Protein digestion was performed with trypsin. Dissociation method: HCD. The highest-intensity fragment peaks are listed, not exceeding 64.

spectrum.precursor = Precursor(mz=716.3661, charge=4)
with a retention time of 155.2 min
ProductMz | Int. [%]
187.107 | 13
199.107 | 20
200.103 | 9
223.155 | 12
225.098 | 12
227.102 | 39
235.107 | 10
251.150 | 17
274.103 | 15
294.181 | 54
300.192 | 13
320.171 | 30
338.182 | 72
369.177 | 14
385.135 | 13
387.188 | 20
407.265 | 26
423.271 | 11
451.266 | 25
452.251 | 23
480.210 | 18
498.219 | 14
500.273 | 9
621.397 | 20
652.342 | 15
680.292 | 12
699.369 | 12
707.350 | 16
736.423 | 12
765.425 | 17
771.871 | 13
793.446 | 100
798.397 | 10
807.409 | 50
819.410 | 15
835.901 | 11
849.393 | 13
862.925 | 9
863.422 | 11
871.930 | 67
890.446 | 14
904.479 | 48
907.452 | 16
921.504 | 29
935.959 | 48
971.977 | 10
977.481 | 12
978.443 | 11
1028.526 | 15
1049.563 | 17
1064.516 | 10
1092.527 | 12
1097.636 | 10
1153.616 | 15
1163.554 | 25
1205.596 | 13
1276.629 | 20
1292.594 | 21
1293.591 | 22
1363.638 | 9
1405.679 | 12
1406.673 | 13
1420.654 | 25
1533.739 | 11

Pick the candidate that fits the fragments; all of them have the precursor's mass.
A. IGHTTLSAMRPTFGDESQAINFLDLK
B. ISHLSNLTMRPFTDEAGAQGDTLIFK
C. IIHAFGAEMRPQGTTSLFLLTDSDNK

Option B. Number of matched b and y ions: 0 for A, 17 for B and 0 for C.

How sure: confident
Fragment matches:
- internal AQ, 200.103
- internal HL-CO, 223.155
- internal SH, 225.098
- internal HL, 251.150
- internal GDT, 274.103
- y2, 294.181
- b3-H2O, 320.171
- b3, 338.182
- internal GDTL, 387.188
- y3, 407.265
- a4, 423.271
- b4, 451.266
- y8-H2O²⁺, 452.251
- y5, 621.397
- b6, 652.342
- b12²⁺, 699.369
- y6, 736.423
- b7, 765.425
- y7, 793.446
- b14-H2O²⁺, 798.397
- b14²⁺, 807.409
- b15-H2O²⁺, 862.925
- b15-NH3²⁺, 863.422
- b15²⁺, 871.930
- y8-NH3, 904.479
- b16²⁺, 907.452
- y8, 921.504
- b17²⁺, 935.959
- y10, 1049.563
- b10, 1153.616
- b24-NH3²⁺, 1276.629